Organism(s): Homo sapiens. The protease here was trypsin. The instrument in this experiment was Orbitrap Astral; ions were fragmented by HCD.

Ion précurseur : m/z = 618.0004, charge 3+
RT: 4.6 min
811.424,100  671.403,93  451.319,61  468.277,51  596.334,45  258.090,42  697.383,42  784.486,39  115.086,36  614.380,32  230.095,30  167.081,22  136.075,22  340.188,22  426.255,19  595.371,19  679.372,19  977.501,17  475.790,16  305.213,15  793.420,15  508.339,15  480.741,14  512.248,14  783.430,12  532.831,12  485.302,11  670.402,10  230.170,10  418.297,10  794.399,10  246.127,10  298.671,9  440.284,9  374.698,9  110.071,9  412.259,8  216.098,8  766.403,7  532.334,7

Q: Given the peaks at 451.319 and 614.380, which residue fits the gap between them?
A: A residue mass of 163.063, that of tyrosine (Y), matches the observed gap of 163.061.

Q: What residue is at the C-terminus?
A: Residue: lysine (K).

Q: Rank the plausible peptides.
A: {"[+304.2071]-YQTNPC[+57.0215]IGYK[+304.2071]": "99%"}

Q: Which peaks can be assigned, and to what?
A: Imm-Y at 136.075, int. TN at 216.098, int. PC[+57.0215]-CO at 230.095, int. PC[+57.0215] at 258.090, intact tag at 305.213, a1 at 440.284, y1 at 451.319, b1 at 468.277, b2 at 596.334, y2 at 614.380, y3 at 671.403, b3-H2O at 679.372, b3 at 697.383, a4 at 783.430, y4 at 784.486, b4-H2O at 793.420, b4-NH3 at 794.399, b4 at 811.424